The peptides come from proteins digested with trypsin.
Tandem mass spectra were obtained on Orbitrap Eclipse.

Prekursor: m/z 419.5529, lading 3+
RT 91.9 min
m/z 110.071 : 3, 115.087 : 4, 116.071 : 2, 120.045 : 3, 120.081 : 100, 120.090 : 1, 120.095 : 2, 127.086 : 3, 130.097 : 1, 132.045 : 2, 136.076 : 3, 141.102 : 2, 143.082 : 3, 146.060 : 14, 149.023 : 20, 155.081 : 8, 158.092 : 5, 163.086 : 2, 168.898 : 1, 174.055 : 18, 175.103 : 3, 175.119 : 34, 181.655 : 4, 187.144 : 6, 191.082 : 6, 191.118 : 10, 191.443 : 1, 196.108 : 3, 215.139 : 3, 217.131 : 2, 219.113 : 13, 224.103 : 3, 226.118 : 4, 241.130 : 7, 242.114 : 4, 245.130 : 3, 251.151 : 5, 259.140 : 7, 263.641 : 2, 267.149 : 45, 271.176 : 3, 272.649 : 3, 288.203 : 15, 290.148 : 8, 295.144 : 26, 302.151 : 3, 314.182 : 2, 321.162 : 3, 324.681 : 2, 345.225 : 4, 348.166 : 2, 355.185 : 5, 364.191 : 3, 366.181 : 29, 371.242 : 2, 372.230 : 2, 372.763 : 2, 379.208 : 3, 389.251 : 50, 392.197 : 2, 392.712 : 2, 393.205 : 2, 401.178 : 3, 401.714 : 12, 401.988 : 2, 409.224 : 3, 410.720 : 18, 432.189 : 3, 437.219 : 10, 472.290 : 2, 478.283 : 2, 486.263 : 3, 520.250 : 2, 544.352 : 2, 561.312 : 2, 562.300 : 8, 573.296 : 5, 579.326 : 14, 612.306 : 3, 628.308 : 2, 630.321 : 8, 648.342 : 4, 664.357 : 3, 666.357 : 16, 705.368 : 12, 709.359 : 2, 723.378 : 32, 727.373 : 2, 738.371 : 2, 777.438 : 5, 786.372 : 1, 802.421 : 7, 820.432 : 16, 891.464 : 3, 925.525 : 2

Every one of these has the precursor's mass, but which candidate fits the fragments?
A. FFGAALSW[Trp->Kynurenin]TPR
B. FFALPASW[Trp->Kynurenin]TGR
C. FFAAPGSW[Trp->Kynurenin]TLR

Choice C (FFAAPGSW[Trp->Kynurenin]TLR). Matched b and y ions by option: 2 for A, 4 for B and 12 for C.

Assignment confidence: fairly confident
Ions assigned:
115.09	int. AA-CO
120.08	immonium F
127.09	int. PG-CO
143.08	int. AA
155.08	int. PG
158.09	y1-NH3
175.12	y1
187.14	int. TL-CO
191.12	int. FA-CO
215.14	int. TL
219.11	int. FA
224.10	int. PGS-H2O
226.12	int. APG
242.11	int. PGS
267.15	a2
271.18	y2-NH3
288.20	y2
290.15	int. FAA
295.14	b2
324.68	y5-H2O^2
366.18	b3
371.24	y3-H2O
389.25	y3
401.71	y7-H2O^2
409.22	a4
410.72	y7^2
432.19	int. PGSW[Trp->Kynurenin]
437.22	b4
561.31	y4-H2O
562.30	y4-NH3
579.33	y4
648.34	y5-H2O
666.36	y5
705.37	y6-H2O
723.38	y6
802.42	y7-H2O
820.43	y7
891.46	y8